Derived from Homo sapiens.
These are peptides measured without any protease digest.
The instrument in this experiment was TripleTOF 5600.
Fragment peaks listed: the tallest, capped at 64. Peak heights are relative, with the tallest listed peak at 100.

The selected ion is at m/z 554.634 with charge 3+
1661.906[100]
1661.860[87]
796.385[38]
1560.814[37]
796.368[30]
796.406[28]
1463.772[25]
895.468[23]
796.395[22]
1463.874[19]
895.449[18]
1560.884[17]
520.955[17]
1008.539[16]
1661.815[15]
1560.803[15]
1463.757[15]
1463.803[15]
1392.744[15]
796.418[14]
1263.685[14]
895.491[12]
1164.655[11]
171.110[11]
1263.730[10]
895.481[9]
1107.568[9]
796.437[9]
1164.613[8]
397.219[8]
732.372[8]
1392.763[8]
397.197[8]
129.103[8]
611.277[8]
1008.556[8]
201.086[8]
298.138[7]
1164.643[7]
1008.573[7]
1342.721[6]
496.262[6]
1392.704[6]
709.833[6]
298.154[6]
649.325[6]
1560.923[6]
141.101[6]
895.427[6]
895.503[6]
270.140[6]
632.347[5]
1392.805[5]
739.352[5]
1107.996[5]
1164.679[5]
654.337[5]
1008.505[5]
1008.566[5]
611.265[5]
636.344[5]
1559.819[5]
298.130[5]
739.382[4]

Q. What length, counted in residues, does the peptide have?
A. 16 residues.

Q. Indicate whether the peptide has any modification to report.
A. No, none.

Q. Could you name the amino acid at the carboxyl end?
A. Phenylalanine, symbol F.

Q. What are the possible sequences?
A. TPAEVGVLVGKDRSSF
Reliability: 99%
Alternative assignments: none

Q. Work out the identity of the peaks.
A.
mz,ion
1661.860,p
1560.814,y15
1463.772,y14
895.468,y8
796.395,y7
1008.539,y9
1392.744,y13
1263.685,y12
171.110,a2
1107.568,y10
732.372,y14^2
611.277,y5
298.138,int. PAE
1164.643,y11
496.262,y4
270.140,b3
632.347,y12^2
654.337,b7
636.344,b7-H2O
739.382,y6

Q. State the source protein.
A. Profilin-1 (PFN1, P07737), residues 44 to 59.

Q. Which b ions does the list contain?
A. b3 and b7.

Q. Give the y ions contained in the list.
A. y4, y5, y6, y7, y8, y9, y10, y11, y12, y13, y14 and y15.